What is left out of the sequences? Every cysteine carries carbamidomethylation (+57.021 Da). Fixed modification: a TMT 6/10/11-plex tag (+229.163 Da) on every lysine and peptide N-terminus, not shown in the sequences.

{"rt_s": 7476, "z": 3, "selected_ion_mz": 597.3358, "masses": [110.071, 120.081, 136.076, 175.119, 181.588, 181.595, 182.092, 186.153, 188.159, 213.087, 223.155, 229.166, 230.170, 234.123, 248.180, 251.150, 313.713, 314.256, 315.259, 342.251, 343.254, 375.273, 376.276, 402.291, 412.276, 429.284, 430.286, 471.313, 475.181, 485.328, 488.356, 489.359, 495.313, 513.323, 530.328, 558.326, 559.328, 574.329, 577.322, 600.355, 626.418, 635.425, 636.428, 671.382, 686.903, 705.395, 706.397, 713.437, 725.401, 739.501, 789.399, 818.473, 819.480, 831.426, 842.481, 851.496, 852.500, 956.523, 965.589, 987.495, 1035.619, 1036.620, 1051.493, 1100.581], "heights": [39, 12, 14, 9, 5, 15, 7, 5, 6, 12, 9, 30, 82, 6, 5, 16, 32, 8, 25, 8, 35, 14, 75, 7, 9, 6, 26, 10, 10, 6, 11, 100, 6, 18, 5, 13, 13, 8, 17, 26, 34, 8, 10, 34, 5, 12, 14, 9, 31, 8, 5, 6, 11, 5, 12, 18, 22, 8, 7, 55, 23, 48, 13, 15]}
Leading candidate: ISM(ox)PDFDLHLK
How sure: 99%
Calculated mass: 1788.9850 Da; Intensity explained: 55%; Bond coverage: 8 of 10; Order taken from the database: P4-D5, F6-D7
Assignments:
ion	m/z
Imm-H	110.071
Imm-F	120.081
intact tag	230.170
y3++	313.713
a1	315.259
b1	343.254
y1	376.276
a2	402.291
b2-H2O	412.276
b2	430.286
int(PDFD)	475.181
y2	489.359
b3-CH4SO	513.323
b3	577.322
y3	626.418
b5-CH4SO	725.401
y4	739.501
b5	789.399
b7-CH4SO	987.495
b7	1051.493
b8-CH4SO	1100.581

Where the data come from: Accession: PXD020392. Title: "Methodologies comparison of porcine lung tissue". The sample material stems from Sus scrofa domesticus. Sample details: material: lung tissue; tmt mix: control and hydrogen sulfide inhalation lung samples; fraction: fraction 4. Protein digestion was performed with trypsin. Spectra were recorded on Orbitrap Fusion Lumos using HCD fragmentation.